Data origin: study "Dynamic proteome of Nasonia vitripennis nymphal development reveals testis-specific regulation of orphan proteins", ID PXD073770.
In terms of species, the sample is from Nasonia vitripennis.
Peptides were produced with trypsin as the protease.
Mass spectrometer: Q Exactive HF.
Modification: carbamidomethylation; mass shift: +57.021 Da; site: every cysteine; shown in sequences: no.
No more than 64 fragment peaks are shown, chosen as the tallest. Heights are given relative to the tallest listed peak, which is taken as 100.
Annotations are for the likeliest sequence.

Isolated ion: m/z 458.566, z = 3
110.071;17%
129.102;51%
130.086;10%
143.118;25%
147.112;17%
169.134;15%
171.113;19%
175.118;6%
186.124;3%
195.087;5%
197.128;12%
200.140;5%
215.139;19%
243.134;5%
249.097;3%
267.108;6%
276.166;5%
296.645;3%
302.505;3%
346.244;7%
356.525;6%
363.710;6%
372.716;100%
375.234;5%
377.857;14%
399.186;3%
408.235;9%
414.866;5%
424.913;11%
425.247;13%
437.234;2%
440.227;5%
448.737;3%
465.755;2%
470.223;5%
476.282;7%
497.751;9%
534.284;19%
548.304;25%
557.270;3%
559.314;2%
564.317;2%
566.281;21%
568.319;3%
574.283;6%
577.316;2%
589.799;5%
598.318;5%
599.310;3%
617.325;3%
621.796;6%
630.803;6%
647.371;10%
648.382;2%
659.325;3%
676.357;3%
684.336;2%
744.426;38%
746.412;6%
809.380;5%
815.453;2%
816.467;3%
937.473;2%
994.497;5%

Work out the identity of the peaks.
175.118 [y1]; 276.166 [y2]; 375.234 [y3]; 476.282 [y4]; 809.380 [y7]; 937.473 [y8]; 994.497 [y9]; 497.751 [y9++]; 566.281 [y10++]; 377.857 [y10+++]; 630.803 [y11++]; 243.134 [b2]; 465.755 [y9-CH4SO++]; 534.284 [y10-CH4SO++]; 557.270 [y10-H2O++]; 621.796 [y11-H2O++]; 215.139 [a2]; 437.234 [precursor-CH4SO+++]; 110.071 [imm H]

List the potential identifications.
IEHGKGEM(ox)TVTR (confidence 99%)
Likely co-fragmented peptide: VAPVSDAKK/2 at m/z 457.77, with 147.112 [y1]; 171.113 [b2]; 346.244 [y3]; 548.304 [y5]; 647.371 [y6]; 744.426 [y7]